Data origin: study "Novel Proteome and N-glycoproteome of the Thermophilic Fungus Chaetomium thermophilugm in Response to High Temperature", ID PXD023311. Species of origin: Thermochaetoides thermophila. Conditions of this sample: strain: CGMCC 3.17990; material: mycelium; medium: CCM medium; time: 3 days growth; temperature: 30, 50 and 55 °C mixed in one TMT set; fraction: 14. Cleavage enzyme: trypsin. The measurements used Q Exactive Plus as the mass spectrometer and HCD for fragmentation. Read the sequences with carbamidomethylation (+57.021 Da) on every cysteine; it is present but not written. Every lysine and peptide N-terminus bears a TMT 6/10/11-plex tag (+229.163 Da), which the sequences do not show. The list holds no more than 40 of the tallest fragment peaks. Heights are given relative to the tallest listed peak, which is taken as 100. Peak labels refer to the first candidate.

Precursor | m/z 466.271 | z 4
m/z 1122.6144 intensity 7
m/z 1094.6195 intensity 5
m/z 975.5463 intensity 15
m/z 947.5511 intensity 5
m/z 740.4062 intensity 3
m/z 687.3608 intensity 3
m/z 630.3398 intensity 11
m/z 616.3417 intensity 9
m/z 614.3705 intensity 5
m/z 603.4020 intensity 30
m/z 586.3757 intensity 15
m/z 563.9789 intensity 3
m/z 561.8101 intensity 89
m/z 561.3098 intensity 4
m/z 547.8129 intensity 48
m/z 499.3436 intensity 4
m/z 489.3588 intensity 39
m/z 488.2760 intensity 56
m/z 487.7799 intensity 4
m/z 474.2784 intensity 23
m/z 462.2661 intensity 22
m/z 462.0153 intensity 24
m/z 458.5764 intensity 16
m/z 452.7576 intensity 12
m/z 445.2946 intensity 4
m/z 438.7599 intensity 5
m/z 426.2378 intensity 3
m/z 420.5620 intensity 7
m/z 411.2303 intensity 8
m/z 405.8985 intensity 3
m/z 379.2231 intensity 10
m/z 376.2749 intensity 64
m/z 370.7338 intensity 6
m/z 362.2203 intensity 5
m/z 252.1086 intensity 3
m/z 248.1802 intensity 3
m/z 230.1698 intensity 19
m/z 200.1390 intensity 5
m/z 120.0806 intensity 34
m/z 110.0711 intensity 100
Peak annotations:
110.0711,imm. H
120.0806,imm. F
230.1698,cleaved tag
252.1086,internal HN
362.2203,y4-17^2
370.7338,y4^2
376.2749,y1
379.2231,b4^2
420.5620,b8^3
452.7576,b5^2
458.5764,b9^3
462.0153,p-17^4
462.2661,p-17^4 M+1
488.2760,b6^2
489.3588,y2
561.8101,b7^2
586.3757,y3-17
603.4020,y3
630.3398,b8^2
687.3608,b9^2
740.4062,b4-17
947.5511,a6
975.5463,b6
1094.6195,a7
1122.6144,b7
Best match: IREEFAFHNLK (very high, 99%)
PTMs: only the fixed ones; Formula: C81[13C]8H138N20[15N]2O21; Theoretical neutral mass: 1861.0616 Da; Share of listed intensity explained: 82%; Backbone bonds with an ion: 7 of 10; Order not fixed by the main ion series: I1-E4